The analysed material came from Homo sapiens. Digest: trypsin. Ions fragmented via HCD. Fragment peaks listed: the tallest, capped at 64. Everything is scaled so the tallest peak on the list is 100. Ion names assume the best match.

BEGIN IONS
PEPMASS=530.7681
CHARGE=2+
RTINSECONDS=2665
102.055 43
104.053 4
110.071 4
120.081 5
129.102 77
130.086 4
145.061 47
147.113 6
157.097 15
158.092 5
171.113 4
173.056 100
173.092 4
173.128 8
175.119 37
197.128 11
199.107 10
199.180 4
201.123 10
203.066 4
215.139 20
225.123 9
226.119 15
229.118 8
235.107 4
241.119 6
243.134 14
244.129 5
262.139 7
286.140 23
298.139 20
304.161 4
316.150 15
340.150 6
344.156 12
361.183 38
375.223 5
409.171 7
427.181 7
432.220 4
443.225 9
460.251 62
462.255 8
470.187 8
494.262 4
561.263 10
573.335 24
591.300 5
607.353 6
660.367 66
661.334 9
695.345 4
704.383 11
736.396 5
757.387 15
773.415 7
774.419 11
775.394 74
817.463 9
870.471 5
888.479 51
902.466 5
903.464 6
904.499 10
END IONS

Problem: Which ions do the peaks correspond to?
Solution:
175.12,y1 +R
304.16,y2 +E
361.18,y3 +G
460.25,y4 +V
573.34,y5 +I
660.37,y6 +S
775.39,y7 +D
888.48,y8 +L
173.06,b1 +[Carbamyl]-Q[Deamidated]
286.14,b2 +L
158.09,y1-NH3
344.16,y3-NH3
443.23,y4-NH3
870.47,y8-H2O
470.19,b4-H2O
145.06,a1
129.10,VG-CO internal
157.10,VG internal
173.13,SI-CO internal
201.12,SI internal
203.07,DS internal
229.12,LD internal
298.14,LDS-H2O internal
316.15,LDS internal
102.06,E immonium

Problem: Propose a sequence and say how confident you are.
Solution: [Carbamyl]-Q[Deamidated]LDSIVGER
Estimated probability: 99%

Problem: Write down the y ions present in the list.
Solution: y1, y2, y3, y4, y5, y6, y7 and y8.

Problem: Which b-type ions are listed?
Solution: b1 and b2.

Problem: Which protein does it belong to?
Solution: Keratin, type II cytoskeletal 5 (KRT5, P13647), residues 229 to 237 (other genes whose proteins hold it: 2).

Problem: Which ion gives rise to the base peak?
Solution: The ion b1 gives the peak at m/z 173.056; it corresponds to the first residue (Q), charge 1+.